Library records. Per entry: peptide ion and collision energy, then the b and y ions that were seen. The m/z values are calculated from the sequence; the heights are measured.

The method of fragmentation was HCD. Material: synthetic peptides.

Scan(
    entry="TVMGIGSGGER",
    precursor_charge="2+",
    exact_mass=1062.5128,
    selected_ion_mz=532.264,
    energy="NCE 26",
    mz=[863.404, 562.258, 732.363, 201.123, 432.206, 675.342, 389.185, 505.237, 332.164, 418.204, 338.175, 175.119, 502.269, 481.740, 361.183, 366.685],
    intensity=[100, 65, 57, 55, 34, 14, 11, 9, 8, 5, 5, 3, 3, 1, 1, 1],
    ion=["y9", "y6", "y8", "b2", "y9++", "y7", "b4", "y5", "b3", "y4", "y7++", "y1", "b5", "y10++", "y3", "y8++"]
)

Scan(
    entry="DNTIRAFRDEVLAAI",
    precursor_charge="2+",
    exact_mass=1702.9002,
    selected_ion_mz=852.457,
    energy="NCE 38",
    mz=[794.944, 545.275, 751.392, 609.797, 715.873, 230.077, 487.762, 132.102, 786.910, 203.139, 331.125, 1104.605, 600.310, 818.416, 659.331],
    intensity=[100, 64, 41, 40, 36, 35, 30, 26, 25, 25, 24, 24, 14, 11, 11],
    ion=["y14++", "b9++", "b13++", "b10++", "b12++", "b2", "b8++", "y1", "b14++", "y2", "b3", "y10", "b5", "b7", "b11++"]
)

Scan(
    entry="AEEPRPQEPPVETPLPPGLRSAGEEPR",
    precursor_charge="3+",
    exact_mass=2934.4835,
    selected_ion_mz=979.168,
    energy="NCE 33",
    mz=[272.172, 1332.667, 1000.034, 788.926, 937.437, 175.119, 633.333, 1359.654, 1168.607, 401.214, 583.283, 1177.111, 1268.146, 201.087, 738.402, 566.275, 517.749, 1460.702, 615.809, 730.854, 1670.838, 745.348, 1265.660, 1230.611, 680.331, 680.336, 330.130, 808.395, 951.508, 779.381, 1381.193, 1064.555, 1203.624, 587.278, 1255.161, 835.923, 1432.730, 1034.490, 1475.797, 1096.079, 507.770, 658.315, 469.222, 451.228],
    intensity=[100, 22, 21, 21, 18, 10, 9, 8, 8, 8, 7, 7, 6, 4, 4, 4, 3, 3, 3, 3, 3, 2, 2, 2, 2, 2, 2, 1, 1, 1, 1, 1, 1, 1, 1, 1, 1, 1, 1, 1, 1, 1, 1, 1],
    ion=["y2", "b25++", "y19++", "y15++", "b8", "y1", "y12++", "b12", "y11", "y3", "b5", "y22++", "b24++", "b2", "y14++", "b10++", "b9++", "b13", "b11++", "b13++", "b15", "y7", "y12", "b11", "b12++", "b6", "b3", "b7", "y18++", "b14++", "b26++", "y20++", "b23++", "y5", "y23++", "b15++", "y26++", "b9", "y14", "b20++", "y9++", "y6", "b8++", "y8++"]
)

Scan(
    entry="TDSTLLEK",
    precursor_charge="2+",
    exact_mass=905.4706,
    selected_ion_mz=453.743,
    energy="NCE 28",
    mz=[690.403, 217.082, 147.113, 805.430, 389.239, 276.155, 502.324, 603.371, 631.330],
    intensity=[100, 50, 49, 32, 21, 18, 13, 11, 9],
    ion=["y6", "b2", "y1", "y7", "y3", "y2", "y4", "y5", "b6"]
)

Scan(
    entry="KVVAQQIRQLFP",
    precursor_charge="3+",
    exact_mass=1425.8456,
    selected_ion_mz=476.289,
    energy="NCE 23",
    mz=[656.398, 582.864, 116.071, 526.322, 263.139, 462.293, 654.393, 327.239, 660.383, 773.467, 327.700, 228.171, 398.276, 263.671],
    intensity=[100, 99, 68, 26, 6, 2, 1, 1, 1, 1, 1, 1, 1, 1],
    ion=["b11++", "b10++", "y1", "b9++", "y2", "b8++", "b6", "b3", "y5", "y6", "b6++", "b2", "b4", "b5++"]
)

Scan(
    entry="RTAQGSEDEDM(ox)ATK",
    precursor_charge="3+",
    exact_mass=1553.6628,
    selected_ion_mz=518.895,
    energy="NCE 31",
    mz=[514.273, 825.329, 147.113, 457.252, 581.260, 601.305, 329.193, 710.303, 730.348, 954.372, 229.130, 319.198, 248.160],
    intensity=[100, 90, 67, 63, 49, 46, 42, 38, 34, 27, 24, 18, 12],
    ion=["b5", "y7", "y1", "b4", "y5", "b6", "b3", "y6", "b7", "y8", "b4++", "y3", "y2"]
)

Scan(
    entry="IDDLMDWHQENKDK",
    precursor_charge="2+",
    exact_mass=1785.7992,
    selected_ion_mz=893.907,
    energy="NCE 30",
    mz=[344.145, 898.438, 1084.517, 1199.544, 779.851, 262.140, 722.338, 1330.584, 761.379, 820.854, 837.365, 229.118, 504.278, 457.229, 633.320, 665.796, 703.297, 1026.435, 147.113, 1154.494, 1283.536, 390.235, 600.276, 542.762, 1525.674, 889.376, 588.270, 1397.579, 1443.669],
    intensity=[100, 51, 49, 44, 42, 31, 30, 28, 28, 27, 27, 20, 20, 18, 17, 16, 16, 12, 10, 10, 10, 9, 9, 7, 6, 5, 5, 4, 4],
    ion=["b3", "y7", "y8", "y9", "y12++", "y2", "y11++", "y10", "y6", "b13++", "y13++", "b2", "y4", "b4", "y5", "y10++", "b6", "b8", "y1", "b9", "b10", "y3", "y9++", "y8++", "b12", "b7", "b5", "b11", "y11"]
)

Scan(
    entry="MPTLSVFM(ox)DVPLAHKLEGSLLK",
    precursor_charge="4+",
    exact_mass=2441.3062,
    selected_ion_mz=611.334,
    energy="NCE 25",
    mz=[653.398, 435.934, 760.446, 1038.464, 605.334, 833.963, 771.096, 629.333, 776.401, 548.330, 702.932, 468.957, 556.311, 907.498, 147.113, 923.437, 738.745, 443.232, 604.872, 1137.532, 512.811, 667.368],
    intensity=[100, 18, 18, 15, 11, 10, 9, 8, 8, 5, 5, 4, 4, 3, 2, 2, 2, 2, 2, 2, 1, 1],
    ion=["y12++", "y12+++", "y14++", "b9", "y16+++", "y15++", "y21+++", "b6", "b7", "y10++", "y13++", "y13+++", "y15+++", "y16++", "y1", "b8", "y20+++", "b4", "y11++", "b10", "y9++", "y18+++"]
)

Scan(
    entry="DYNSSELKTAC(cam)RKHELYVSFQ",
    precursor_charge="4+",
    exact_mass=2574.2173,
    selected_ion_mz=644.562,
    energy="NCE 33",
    mz=[147.076, 294.145, 279.098, 393.140, 761.367, 1048.497, 480.173, 381.177, 728.369, 966.965, 756.393, 699.334, 766.383, 732.357, 1141.547, 819.906, 885.435, 589.638],
    intensity=[100, 18, 17, 5, 2, 2, 2, 2, 2, 2, 2, 2, 1, 1, 1, 1, 1, 1],
    ion=["y1", "y2", "b2", "b3", "b19+++", "b17++", "b4", "y3", "y18+++", "b16++", "y6", "b17+++", "y19+++", "b18+++", "b19++", "y13++", "y7", "y14+++"]
)

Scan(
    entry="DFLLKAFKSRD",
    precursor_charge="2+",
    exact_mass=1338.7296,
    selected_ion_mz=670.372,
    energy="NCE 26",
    mz=[612.859, 376.187, 723.378, 851.473, 263.103, 652.341, 539.324, 603.853, 482.782, 964.557, 688.403, 377.178, 489.271, 426.240, 505.273, 835.471, 1077.641, 617.366, 963.566, 290.146],
    intensity=[100, 64, 62, 44, 30, 30, 28, 27, 25, 18, 15, 15, 15, 13, 9, 4, 3, 3, 2, 2],
    ion=["y10++", "b3", "y6", "y7", "b2", "y5", "y9++", "b10++", "y8++", "y8", "b6", "y3", "b4", "y7++", "y4", "b7", "y9", "b5", "b8", "y2"]
)

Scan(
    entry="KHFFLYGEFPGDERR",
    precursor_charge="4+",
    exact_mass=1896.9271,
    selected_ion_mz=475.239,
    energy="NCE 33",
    mz=[531.752, 613.283, 365.186, 438.720, 230.635, 175.119, 503.241, 673.382, 560.298, 460.263, 413.230, 266.161, 331.220, 669.826, 729.364, 337.195, 523.245, 243.793, 316.659, 166.114, 632.311, 409.191, 288.148, 280.653, 1022.509, 511.758, 418.726, 836.445, 893.467, 575.279, 575.290, 876.432, 292.816, 590.618, 207.118],
    intensity=[100, 51, 45, 41, 19, 13, 12, 10, 10, 8, 8, 8, 8, 6, 4, 3, 2, 2, 2, 2, 1, 1, 1, 1, 1, 1, 1, 1, 1, 1, 1, 1, 1, 1, 1],
    ion=["y9++", "y10++", "y6++", "y7++", "y3++", "y1", "y8++", "b5", "b4", "y3", "b3", "b2", "y2", "y11++", "y6", "b5++", "b13+++", "y6+++", "y5++", "y2++", "y5", "y10+++", "y4++", "b4++", "b8", "b8++", "b6++", "b6", "b7", "b14+++", "y4", "y7", "y7+++", "y14+++", "b3++"]
)

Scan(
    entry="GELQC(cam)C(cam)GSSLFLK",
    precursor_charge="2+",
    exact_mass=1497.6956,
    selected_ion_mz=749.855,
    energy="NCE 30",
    mz=[1071.496, 911.466, 751.435, 187.071, 300.155, 407.265, 1199.555, 260.197, 147.113, 607.381, 656.823, 600.281, 694.413, 536.252, 428.214, 520.349, 1312.639, 588.245, 456.236, 1239.513, 748.275, 1092.445],
    intensity=[100, 48, 36, 33, 25, 22, 22, 21, 17, 12, 12, 9, 9, 9, 7, 6, 6, 5, 3, 2, 1, 1],
    ion=["y9", "y8", "y7", "b2", "b3", "y3", "y10", "y2", "y1", "y5", "y11++", "y10++", "y6", "y9++", "b4", "y4", "y11", "b5", "y8++", "b11", "b6", "b10"]
)

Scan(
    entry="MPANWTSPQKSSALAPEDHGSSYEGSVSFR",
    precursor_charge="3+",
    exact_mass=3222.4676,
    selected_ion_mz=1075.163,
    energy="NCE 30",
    mz=[827.361, 1312.592, 1312.615, 1031.479, 1175.533, 1218.575, 1262.091, 1653.714, 862.879, 1570.768, 414.181, 656.799, 652.341, 600.260, 1118.511, 1041.972, 1499.731, 944.447, 1024.978, 781.384, 175.119, 300.138],
    intensity=[100, 58, 58, 58, 43, 38, 36, 35, 32, 28, 24, 21, 18, 17, 17, 17, 16, 15, 15, 14, 14, 11],
    ion=["y15++", "y12", "y25++", "y9", "y11", "y23++", "y24++", "y15", "y16++", "b15", "b4", "y12++", "y6", "b5", "y10", "y20++", "b14", "y8", "b19++", "y7", "y1", "b3"]
)